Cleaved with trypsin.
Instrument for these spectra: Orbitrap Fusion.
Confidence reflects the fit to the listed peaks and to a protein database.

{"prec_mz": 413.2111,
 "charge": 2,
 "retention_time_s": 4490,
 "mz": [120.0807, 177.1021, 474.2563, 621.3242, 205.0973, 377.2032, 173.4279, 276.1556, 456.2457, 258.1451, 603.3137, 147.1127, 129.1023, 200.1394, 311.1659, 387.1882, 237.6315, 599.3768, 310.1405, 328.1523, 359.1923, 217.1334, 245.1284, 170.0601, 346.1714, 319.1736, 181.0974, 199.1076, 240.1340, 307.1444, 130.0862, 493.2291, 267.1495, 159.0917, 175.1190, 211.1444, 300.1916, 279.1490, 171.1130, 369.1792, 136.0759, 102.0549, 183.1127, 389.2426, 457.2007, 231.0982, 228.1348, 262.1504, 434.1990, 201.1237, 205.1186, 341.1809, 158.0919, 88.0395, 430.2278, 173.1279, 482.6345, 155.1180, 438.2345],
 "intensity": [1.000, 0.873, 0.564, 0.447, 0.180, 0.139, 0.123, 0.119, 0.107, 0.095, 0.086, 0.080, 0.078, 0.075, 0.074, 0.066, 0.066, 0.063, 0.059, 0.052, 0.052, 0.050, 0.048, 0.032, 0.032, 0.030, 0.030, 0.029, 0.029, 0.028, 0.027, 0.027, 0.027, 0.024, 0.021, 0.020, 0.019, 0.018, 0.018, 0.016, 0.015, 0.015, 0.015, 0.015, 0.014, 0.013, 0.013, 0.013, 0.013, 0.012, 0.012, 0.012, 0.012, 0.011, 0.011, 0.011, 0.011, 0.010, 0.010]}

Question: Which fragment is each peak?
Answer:
| m/z | ion |
|---|---|
| 120.0807 | immonium F |
| 177.1021 | a2+ |
| 474.2563 | y4+ |
| 621.3242 | y5+ |
| 205.0973 | b2+ |
| 377.2032 | y3+ |
| 276.1556 | y2+ |
| 456.2457 | y4-H2O+ |
| 258.1451 | y2-H2O+ |
| 603.3137 | y5-H2O+ |
| 147.1127 | y1+ |
| 129.1023 | y1-H2O+ |
| 311.1659 | y5++ |
| 237.6315 | y4++ |
| 310.1405 | int(PTE-H2O) |
| 328.1523 | int(PTE) |
| 359.1923 | y3-H2O+ |
| 217.1334 | int(FP-CO) |
| 245.1284 | int(FP) |
| 181.0974 | int(PT-H2O) |
| 199.1076 | int(PT) |
| 130.0862 | y1-NH3+ |
| 171.1130 | int(PT-CO) |
| 102.0549 | immonium E |
| 231.0982 | int(TE) |

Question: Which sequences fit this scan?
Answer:
#1 GFFPTEK (prob. 99%)

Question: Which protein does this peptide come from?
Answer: Transketolase (WMQ36_01990, A0ABV1D3S5, Enterocloster hominis), residues 79 to 85.